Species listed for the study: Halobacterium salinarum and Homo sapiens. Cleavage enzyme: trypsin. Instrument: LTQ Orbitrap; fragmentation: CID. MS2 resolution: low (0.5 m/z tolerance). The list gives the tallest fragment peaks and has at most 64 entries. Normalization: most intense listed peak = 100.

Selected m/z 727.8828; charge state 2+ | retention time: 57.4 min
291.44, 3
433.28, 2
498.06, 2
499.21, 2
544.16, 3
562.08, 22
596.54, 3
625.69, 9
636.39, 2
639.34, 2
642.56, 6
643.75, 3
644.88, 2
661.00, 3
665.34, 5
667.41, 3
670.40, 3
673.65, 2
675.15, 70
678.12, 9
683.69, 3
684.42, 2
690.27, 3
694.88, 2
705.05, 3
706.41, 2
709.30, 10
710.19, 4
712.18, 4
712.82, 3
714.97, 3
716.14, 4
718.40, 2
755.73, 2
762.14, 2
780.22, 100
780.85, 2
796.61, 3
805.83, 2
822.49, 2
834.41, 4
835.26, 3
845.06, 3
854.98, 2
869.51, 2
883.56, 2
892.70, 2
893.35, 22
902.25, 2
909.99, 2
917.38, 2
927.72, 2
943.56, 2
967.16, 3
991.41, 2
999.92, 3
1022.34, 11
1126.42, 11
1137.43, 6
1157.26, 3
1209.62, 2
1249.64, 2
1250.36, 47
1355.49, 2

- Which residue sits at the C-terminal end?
  Tryptophan, symbol W.

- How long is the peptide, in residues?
  Peptide length = 13 residues.

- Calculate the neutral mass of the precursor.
  1453.751 Da; that is (m/z − 1.00728) times 2.

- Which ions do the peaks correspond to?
  562.08  y4
675.15  y5
1126.42  y9
780.22  b8
893.35  b9
1022.34  b10
1137.43  b11
1250.36  b12
544.16  y4-H2O

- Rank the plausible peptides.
  EAGAPQLIIEDLW (0.98)

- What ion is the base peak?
  m/z 780.22 is labelled b8, which refers to the first 8 residues (EAGAPQLI), charge 1+.

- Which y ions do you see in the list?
  y4, y5 and y9.

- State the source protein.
  DNA-directed RNA polymerase subunit Rpo1N (rpo1N, P0CX02, Halobacterium salinarum), residues 326 to 338.

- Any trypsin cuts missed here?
  No site was missed.